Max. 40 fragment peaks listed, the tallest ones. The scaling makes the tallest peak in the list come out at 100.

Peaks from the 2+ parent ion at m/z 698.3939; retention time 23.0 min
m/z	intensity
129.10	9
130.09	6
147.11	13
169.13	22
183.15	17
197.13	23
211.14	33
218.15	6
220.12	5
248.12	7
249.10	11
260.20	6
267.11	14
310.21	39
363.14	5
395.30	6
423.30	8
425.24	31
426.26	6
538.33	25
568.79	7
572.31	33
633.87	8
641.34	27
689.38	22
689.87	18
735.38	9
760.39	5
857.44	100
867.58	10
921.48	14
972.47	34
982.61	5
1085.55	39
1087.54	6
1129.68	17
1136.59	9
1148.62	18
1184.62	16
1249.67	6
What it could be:
1) EHFDLRPAGIIK 0.98
PTMs: none
Calculated monoisotopic mass: 1394.7670 Da
Share of listed intensity explained: 23%
Backbone bonds with an ion: 6 of 11
Protein match: S-adenosylmethionine synthase (metK, A0A1M6I210)
Residues: 343-354
Measured neutral mass: 1394.773 Da
Residues whose order the peaks leave open: L5-I10
What each peak is:
- 129.10: y1-H2O
- 130.09: y1-NH3
- 147.11: y1
- 249.10: b2-H2O
- 260.20: y2
- 267.11: b2
- 568.79: b10++
- 633.87: y11++
- 689.38: parent-H2O++
- 689.87: parent-NH3++
- 867.58: y8
- 982.61: y9
- 1129.68: y10
- 1136.59: b10
- 1249.67: b11
Likely also present: LPVLDPSTPQEAK, 2+, precursor 697.88. Ions: b2 211.14, y2 218.15, b3 310.21, b4 423.30, b5 538.33, y5 572.31, y7 760.39, y8 857.44, y9 972.47, y10 1085.55, y11 1184.62

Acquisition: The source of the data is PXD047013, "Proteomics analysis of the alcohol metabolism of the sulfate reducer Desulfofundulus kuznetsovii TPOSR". The analysed material came from Desulfofundulus sp. TPOSR. The peptides result from digestion with trypsin. Peptides were fragmented with HCD and the spectra were recorded on Orbitrap Exploris 480.